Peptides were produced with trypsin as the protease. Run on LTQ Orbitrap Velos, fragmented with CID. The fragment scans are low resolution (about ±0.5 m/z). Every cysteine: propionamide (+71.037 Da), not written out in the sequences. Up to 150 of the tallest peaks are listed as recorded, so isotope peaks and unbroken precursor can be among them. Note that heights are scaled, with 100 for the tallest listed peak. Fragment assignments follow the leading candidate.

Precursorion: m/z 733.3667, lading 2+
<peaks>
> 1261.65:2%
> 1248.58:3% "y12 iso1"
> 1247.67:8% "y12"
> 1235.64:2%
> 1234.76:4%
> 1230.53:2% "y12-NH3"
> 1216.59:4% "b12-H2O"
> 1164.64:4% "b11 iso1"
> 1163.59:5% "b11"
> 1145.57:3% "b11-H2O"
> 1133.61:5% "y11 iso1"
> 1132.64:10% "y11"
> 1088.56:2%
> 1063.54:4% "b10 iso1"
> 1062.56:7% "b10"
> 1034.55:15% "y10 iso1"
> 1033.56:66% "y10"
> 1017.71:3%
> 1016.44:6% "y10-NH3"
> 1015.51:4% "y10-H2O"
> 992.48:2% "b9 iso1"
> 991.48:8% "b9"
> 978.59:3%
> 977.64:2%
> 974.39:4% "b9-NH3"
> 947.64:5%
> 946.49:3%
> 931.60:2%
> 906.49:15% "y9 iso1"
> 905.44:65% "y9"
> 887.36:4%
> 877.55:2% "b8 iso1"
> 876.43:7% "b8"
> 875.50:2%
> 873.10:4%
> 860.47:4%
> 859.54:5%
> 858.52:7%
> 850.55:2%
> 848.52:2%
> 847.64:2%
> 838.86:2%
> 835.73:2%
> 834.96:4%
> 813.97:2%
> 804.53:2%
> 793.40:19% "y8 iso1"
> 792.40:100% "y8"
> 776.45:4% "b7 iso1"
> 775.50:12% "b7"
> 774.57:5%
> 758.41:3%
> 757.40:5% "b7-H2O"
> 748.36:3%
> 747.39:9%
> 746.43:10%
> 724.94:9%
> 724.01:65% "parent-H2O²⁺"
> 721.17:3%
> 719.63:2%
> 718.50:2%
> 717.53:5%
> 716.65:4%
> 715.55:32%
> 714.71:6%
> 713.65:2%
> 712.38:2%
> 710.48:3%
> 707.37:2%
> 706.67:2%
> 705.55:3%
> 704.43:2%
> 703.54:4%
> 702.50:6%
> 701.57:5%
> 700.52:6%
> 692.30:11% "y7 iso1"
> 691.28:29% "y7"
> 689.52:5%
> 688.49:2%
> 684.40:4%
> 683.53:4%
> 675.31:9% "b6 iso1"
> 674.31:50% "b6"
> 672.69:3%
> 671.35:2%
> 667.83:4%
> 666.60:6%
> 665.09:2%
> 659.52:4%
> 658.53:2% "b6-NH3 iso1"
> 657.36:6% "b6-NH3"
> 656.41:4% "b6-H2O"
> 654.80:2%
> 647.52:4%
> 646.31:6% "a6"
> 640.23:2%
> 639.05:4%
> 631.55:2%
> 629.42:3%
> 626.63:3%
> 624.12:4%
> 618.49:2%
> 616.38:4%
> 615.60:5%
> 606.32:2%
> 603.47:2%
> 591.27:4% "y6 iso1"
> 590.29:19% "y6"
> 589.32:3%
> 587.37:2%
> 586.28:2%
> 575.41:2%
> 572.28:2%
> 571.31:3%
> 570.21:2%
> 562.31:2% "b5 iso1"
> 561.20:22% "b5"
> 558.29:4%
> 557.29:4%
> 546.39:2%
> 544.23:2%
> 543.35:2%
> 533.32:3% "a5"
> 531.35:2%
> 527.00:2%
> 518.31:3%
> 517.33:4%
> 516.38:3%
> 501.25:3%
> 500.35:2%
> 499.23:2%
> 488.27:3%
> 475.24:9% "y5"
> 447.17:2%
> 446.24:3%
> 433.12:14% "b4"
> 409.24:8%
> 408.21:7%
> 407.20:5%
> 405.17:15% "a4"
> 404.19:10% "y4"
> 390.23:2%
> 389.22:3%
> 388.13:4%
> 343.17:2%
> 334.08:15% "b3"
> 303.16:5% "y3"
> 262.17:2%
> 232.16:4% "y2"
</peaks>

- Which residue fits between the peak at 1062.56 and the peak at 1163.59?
  Difference 101.03, in line with threonine (T) (residue mass 101.05).

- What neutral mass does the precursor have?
  M = (m/z − 1.00728) × 2 = 1464.719 Da.

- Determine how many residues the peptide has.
  The peptide is 14 residues long.

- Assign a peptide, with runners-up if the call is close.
  FADVQITTDATAGR
ID confidence: 0.99

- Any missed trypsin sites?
  Zero missed sites.

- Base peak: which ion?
  m/z 792.40 represents y8, namely the last 8 residues (TTDATAGR), charge 1+.

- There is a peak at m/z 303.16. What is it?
  m/z 303.16 is due to y3, that is, the last 3 residues (AGR), charge 1+.

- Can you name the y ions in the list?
  y2, y3, y4, y5, y6, y7, y8, y9, y10, y11 and y12.